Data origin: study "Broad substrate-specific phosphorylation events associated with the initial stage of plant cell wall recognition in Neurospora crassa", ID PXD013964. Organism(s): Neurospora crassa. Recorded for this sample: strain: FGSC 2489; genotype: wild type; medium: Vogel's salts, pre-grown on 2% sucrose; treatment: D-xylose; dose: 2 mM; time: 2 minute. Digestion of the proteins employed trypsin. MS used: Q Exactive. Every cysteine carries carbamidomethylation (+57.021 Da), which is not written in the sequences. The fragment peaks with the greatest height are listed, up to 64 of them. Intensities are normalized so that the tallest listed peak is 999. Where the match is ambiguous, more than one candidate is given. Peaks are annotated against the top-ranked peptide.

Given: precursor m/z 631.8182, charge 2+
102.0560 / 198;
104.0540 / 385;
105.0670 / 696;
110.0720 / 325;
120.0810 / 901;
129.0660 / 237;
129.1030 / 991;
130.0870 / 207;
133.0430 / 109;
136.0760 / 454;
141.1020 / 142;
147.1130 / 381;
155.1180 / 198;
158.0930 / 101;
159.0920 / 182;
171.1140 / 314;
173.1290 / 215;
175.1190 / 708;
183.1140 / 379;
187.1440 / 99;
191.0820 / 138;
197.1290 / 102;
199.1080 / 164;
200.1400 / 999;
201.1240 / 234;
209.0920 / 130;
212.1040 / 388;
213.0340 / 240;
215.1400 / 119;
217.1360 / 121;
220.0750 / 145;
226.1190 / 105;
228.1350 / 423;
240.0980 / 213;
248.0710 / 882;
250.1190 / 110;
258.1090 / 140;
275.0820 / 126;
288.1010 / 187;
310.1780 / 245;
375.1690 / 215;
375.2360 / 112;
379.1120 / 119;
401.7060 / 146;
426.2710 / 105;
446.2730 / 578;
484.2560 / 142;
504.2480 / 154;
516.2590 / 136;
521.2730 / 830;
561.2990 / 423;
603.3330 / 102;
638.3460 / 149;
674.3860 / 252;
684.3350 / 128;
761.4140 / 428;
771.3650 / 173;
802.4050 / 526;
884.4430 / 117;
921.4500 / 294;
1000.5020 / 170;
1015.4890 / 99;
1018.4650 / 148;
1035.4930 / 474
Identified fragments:
133.0430 C(cam) immonium
158.0930 y1-NH3
175.1190 y1
200.1400 a2
228.1350 b2
375.2360 y3
446.2730 y4
561.2990 y5
674.3860 y6
761.4140 y7
921.4500 y8
1018.4650 y9-NH3
1035.4930 y9
Proposed peptides: {"NLNCSIDASLR": "fairly high, 90%"}
Elemental formula: C50H87N17O19S; Mass error: +10.6 ppm; Explained intensity: 27%; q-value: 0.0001; Organism: Neurospora crassa; Measured neutral mass: 1261.622 Da